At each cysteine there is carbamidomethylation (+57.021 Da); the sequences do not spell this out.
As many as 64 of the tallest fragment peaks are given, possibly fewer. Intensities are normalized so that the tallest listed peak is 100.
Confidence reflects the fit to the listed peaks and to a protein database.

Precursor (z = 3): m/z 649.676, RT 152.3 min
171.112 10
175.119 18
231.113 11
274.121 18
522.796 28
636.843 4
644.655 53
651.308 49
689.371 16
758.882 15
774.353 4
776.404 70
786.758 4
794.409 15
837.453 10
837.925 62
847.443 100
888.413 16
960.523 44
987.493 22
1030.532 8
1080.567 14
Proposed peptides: {"LCSVDKANVLASSQLWR": 0.90}
Mods: only the fixed ones
Elemental formula: C84H139N25O26S
Theoretical neutral mass: 1946.0044 Da
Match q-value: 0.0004
From protein: 3-isopropylmalate dehydrogenase (leuB, Q88LE5)
Position in protein: 187-203
Order not fixed by the main ion series: L1-C2, S3-N8, S13-W16
Annotated peaks:
y1	175.119
b2	274.121
y5	689.371
y6	776.404
y15^2+	837.453
y7	847.443
b8	888.413
y8	960.523
b9	987.493

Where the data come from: Taxonomy: Pseudomonas putida KT2440. Sample details: strain: PaW85 (KT2440 isogenic); material: whole cells; genotype: wild type; medium: M9 glucose + casamino acids; time: mid-log phase. Digestion of the proteins employed trypsin. The experiment used LTQ Orbitrap XL as its mass spectrometer.